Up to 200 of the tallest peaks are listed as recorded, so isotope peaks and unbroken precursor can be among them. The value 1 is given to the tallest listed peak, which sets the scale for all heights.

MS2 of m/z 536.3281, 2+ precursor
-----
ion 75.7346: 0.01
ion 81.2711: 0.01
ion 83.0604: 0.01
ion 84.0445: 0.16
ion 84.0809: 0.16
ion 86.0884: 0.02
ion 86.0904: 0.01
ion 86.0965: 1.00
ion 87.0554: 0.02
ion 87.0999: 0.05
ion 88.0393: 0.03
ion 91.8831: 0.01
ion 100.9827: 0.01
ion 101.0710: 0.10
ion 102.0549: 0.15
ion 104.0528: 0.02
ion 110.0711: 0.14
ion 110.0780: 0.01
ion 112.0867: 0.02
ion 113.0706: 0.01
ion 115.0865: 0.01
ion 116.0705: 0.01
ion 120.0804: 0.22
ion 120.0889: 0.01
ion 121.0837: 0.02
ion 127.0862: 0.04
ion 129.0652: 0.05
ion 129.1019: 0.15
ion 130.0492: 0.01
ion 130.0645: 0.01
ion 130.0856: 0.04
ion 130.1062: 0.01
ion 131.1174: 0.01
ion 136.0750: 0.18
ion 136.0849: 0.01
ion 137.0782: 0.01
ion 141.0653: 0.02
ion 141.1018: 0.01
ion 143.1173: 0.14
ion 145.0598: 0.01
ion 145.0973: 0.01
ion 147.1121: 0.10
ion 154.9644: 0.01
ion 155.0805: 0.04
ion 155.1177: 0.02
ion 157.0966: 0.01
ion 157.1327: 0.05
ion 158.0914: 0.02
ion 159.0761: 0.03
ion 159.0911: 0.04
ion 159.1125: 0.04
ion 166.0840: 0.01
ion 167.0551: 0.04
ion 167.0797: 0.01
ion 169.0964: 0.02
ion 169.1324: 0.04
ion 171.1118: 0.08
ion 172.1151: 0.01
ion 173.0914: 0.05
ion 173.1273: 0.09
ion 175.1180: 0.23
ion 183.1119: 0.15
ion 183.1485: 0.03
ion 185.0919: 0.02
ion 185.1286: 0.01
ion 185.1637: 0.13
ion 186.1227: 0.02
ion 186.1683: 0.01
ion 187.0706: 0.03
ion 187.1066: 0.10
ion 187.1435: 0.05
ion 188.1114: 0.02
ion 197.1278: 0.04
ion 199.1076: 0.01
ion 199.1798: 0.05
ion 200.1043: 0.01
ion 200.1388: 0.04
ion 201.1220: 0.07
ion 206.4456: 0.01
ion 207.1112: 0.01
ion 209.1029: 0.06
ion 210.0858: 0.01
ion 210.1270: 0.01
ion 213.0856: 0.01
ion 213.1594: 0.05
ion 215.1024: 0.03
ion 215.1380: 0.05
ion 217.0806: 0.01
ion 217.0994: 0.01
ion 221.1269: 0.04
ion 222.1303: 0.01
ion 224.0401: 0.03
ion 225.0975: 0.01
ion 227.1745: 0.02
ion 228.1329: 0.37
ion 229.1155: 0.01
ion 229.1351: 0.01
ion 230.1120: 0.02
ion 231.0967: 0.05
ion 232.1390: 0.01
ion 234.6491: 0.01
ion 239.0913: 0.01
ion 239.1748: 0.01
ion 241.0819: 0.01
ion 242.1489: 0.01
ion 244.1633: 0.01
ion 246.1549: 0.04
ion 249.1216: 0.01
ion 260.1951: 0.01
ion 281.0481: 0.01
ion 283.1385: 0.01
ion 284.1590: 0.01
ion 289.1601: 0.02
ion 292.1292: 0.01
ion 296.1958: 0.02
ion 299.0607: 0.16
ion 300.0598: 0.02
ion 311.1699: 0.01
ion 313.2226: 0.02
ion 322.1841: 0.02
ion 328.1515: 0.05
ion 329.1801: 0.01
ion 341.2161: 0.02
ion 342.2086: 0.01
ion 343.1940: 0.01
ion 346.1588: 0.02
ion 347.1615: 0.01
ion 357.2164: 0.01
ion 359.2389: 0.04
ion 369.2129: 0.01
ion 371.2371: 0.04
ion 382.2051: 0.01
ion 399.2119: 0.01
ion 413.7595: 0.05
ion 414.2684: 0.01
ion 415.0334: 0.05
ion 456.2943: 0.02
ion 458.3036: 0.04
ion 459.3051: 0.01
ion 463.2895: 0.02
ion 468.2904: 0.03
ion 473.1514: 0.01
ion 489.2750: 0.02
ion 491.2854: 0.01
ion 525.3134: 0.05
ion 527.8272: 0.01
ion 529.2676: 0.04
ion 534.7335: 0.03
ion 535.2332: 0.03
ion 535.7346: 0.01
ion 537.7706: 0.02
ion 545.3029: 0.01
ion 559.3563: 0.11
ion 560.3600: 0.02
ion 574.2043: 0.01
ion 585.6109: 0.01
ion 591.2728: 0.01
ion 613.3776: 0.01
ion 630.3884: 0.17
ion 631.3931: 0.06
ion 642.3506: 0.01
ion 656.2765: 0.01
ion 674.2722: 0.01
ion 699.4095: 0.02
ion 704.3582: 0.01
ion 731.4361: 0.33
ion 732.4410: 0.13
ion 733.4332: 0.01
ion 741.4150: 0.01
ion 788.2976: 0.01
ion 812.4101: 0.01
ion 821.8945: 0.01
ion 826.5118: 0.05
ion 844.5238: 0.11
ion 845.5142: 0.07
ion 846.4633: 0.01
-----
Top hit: GAVLTATVLAR
Est. probability: 0.99
Elemental formula: C47H86N14O14; Theoretical neutral mass: 1070.6448 Da; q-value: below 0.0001; Source protein: Intercellular adhesion molecule 5 (ICAM5, Q9UMF0); Taxon: Homo sapiens
Annotated peaks:
86.0965: imm L/I
87.0999: imm L/I M+1
101.0710: a2
112.0867: imm R-NH3
129.0652: b2
143.1173: int AV-CO
145.0973: int TA-CO
155.0805: int TA-H2O
157.1327: int LA-CO
158.0914: y1-NH3
171.1118: int AV
172.1151: int AV M+1
173.0914: int TA
173.1273: int TV-CO
175.1180: y1
183.1119: int TV-H2O
185.1286: int LA
185.1637: int VL-CO
186.1683: int VL-CO M+1
187.1435: int LT-CO
197.1278: int LT-H2O
200.1388: a3
201.1220: int TV
213.1594: int VL
215.1380: int LT
228.1329: b3
229.1351: b3 M+1
246.1549: y2
313.2226: a4
341.2161: b4
342.2086: y3-NH3
357.2164: y7-H2O++
359.2389: y3
413.7595: y8-H2O++
458.3036: y4
459.3051: y4 M+1
463.2895: y9-H2O++
559.3563: y5
560.3600: y5 M+1
630.3884: y6
631.3931: y6 M+1
731.4361: y7
732.4410: y7 M+1
844.5238: y8

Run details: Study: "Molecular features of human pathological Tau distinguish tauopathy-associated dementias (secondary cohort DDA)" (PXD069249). Source organism: Homo sapiens. Recorded for this sample: material: brain tissue, Brodmann area 39; extract: sarkosyl-insoluble fraction; clinical group: corticobasal degeneration. The peptides come from proteins digested with trypsin. Mass spectrometer Q Exactive HF, fragmentation HCD.